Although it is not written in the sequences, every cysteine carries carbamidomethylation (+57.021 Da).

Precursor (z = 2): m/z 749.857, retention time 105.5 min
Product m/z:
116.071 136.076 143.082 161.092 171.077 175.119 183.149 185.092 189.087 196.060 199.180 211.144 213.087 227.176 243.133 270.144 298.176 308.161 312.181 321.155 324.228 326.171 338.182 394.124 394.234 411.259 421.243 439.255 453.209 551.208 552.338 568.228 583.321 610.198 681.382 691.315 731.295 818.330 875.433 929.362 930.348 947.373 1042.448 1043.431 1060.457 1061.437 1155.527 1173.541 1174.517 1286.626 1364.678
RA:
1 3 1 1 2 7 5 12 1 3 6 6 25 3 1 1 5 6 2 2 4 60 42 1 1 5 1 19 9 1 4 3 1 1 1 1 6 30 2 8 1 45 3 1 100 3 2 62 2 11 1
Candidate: DPIIIESYDDYR (0.99)
Mods: none
Calculated monoisotopic mass: 1497.6987 Da
Intensity explained: 95%
From protein: Cytochrome c oxidase subunit 4, mitochondrial (COX4, P04037)
Residues: 96-107
Taxon: Saccharomyces cerevisiae
Neutral mass: 1497.699 Da
Order not fixed by the main ion series: D1-P2, Y8-D9
Explained peaks: [(175.119, "y1"), (338.182, "y2"), (453.209, "y3"), (731.295, "y5"), (818.330, "y6"), (947.373, "y7"), (1060.457, "y8"), (1173.541, "y9"), (1286.626, "y10"), (213.087, "b2"), (326.171, "b3"), (439.255, "b4"), (552.338, "b5"), (681.382, "b6"), (321.155, "y2-NH3"), (551.208, "y4-NH3"), (929.362, "y7-H2O"), (930.348, "y7-NH3"), (1042.448, "y8-H2O"), (1043.431, "y8-NH3"), (1155.527, "y9-H2O"), (308.161, "b3-H2O"), (421.243, "b4-H2O"), (185.092, "a2"), (298.176, "a3"), (411.259, "a4"), (183.149, "int(PI-CO)"), (199.180, "int(II-CO)"), (211.144, "int(PI)"), (227.176, "int(II)"), (243.133, "int(IE)"), (324.228, "int(PII)"), (394.124, "int(YDD)"), (136.076, "imm(Y)")]

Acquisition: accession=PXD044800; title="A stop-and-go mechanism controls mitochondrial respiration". Sample from Saccharomyces cerevisiae. Sample details: material: mitochondria. Proteolysis was carried out with trypsin. The measurements were made on Orbitrap Exploris 480.